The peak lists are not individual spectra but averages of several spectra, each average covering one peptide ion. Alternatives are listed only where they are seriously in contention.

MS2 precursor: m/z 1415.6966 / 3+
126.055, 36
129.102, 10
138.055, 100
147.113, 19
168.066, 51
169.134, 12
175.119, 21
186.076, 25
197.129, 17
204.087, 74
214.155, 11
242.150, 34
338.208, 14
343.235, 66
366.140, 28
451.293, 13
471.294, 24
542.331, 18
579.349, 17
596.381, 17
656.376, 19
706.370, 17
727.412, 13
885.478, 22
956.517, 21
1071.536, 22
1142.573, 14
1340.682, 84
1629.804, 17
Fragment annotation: 129.102 = y1-H2O, 147.113 = y1, 169.134 = int(PV-CO), 197.129 = int(PV), 214.155 = a2, 242.150 = b2, 338.208 = b3-NH3, 343.235 = y3, 451.293 = b4-NH3, 471.294 = y5, 542.331 = y6, 579.349 = b5-NH3, 596.381 = b5, 656.376 = y7, 727.412 = y8, 885.478 = y10, 956.517 = y11, 1071.536 = y12, 1142.573 = y13, 1340.682 = y15, 1629.804 = y18
Putative peptide: QILLQIDSLSSGGAAAQSTSSDQSGAAASTTPTADAGTANAGAPVK
Confidence: 90%
Modifications: none | Elemental formula: C174H290N52O71 | Calculated monoisotopic mass: 4244.0680 Da

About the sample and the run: The sample under study is from Escherichia coli. Fragmentation method: HCD.